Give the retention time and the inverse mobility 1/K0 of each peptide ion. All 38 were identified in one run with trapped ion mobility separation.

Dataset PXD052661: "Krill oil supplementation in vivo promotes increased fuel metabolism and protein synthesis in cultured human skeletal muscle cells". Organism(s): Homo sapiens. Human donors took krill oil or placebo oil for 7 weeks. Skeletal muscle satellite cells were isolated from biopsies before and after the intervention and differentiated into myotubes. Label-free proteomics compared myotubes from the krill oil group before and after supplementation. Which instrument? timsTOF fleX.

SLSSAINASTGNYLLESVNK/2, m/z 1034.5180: 39.2 min, 1/K0 1.095
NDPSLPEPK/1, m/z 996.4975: 14.5 min, 1/K0 1.274
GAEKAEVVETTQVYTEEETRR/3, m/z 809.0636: 17.8 min, 1/K0 0.952
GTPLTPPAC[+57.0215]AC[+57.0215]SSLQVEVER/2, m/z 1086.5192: 30.7 min, 1/K0 1.114
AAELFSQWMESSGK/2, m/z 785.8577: 37.0 min, 1/K0 0.962
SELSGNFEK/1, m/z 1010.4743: 12.7 min, 1/K0 1.274
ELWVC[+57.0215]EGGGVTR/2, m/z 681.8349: 25.2 min, 1/K0 0.901
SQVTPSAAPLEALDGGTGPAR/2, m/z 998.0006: 31.5 min, 1/K0 1.074
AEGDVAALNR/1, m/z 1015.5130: 12.0 min, 1/K0 1.273
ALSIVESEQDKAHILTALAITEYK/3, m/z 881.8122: 40.7 min, 1/K0 1.033
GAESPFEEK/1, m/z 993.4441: 12.2 min, 1/K0 1.275
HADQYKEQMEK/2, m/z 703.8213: 2.5 min, 1/K0 0.923
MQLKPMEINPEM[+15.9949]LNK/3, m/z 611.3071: 28.0 min, 1/K0 0.854
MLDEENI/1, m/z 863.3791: 23.7 min, 1/K0 1.229
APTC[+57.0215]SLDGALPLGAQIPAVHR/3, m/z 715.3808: 35.4 min, 1/K0 0.925
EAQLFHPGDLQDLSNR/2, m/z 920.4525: 29.1 min, 1/K0 1.047
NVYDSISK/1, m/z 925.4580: 13.3 min, 1/K0 1.272
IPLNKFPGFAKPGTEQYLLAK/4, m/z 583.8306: 33.2 min, 1/K0 0.870
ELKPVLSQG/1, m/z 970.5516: 17.2 min, 1/K0 1.275
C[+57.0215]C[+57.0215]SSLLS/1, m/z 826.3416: 18.2 min, 1/K0 1.195
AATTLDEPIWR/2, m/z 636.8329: 28.0 min, 1/K0 0.894
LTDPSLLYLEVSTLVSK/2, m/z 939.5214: 57.1 min, 1/K0 1.064
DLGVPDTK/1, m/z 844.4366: 15.6 min, 1/K0 1.220
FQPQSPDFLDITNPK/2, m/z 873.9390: 37.4 min, 1/K0 1.013
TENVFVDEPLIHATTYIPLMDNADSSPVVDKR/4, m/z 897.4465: 49.1 min, 1/K0 0.997
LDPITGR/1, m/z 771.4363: 14.2 min, 1/K0 1.153
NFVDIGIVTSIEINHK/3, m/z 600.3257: 41.8 min, 1/K0 0.861
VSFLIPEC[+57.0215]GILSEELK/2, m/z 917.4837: 50.7 min, 1/K0 1.059
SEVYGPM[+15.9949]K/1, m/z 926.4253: 8.3 min, 1/K0 1.259
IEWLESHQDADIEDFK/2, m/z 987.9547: 32.0 min, 1/K0 1.079
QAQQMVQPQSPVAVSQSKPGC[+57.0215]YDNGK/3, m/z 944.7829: 19.5 min, 1/K0 1.009
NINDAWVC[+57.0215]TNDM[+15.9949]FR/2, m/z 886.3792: 29.6 min, 1/K0 0.987
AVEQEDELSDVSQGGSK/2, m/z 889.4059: 16.0 min, 1/K0 1.005
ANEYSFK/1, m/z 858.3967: 10.9 min, 1/K0 1.227
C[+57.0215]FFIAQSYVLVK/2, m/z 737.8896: 42.0 min, 1/K0 0.952
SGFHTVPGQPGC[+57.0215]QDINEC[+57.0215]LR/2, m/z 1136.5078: 22.1 min, 1/K0 1.125
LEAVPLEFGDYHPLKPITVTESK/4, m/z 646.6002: 38.3 min, 1/K0 0.863
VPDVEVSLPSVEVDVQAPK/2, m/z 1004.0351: 42.3 min, 1/K0 1.089